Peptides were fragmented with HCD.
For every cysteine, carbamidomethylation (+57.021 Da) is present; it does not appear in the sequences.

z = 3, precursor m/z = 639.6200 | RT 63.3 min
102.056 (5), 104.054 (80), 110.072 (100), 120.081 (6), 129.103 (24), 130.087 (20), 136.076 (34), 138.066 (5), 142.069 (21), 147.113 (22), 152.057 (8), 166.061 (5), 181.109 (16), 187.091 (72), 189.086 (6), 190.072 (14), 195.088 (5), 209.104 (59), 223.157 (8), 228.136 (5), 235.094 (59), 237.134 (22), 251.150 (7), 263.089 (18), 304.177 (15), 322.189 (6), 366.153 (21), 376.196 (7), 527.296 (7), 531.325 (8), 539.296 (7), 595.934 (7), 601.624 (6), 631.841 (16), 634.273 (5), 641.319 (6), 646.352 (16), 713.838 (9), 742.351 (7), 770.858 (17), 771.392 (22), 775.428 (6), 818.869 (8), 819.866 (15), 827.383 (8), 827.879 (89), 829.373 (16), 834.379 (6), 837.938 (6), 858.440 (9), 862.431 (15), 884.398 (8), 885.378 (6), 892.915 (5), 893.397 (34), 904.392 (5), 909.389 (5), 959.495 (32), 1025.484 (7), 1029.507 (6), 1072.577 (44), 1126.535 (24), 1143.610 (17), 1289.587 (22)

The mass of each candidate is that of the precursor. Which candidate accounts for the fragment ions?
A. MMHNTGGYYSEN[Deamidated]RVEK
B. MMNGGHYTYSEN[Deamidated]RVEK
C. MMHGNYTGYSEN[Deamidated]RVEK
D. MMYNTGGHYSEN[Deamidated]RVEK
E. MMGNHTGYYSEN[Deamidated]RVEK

Select B (MMNGGHYTYSEN[Deamidated]RVEK).

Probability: 0.90
Peak labels: immonium H (110.072), y14^2 (827.879), immonium M (104.054), a2 (235.094), y15^2 (893.397), immonium Y (136.076), y9 (1126.535), y1-H2O (129.103), y10 (1289.587), y1 (147.113), int(NGGH) (366.153), y1-NH3 (130.087), b2 (263.089), y13^2 (770.858), y5 (646.352), y7 (862.431), y11^2 (713.838), y15-H2O^2 (884.398), y4 (531.325), y14-H2O^2 (818.869), y12^2 (742.351), y8 (1025.484), y15^3 (595.934), int(GH) (195.088), immonium E (102.056)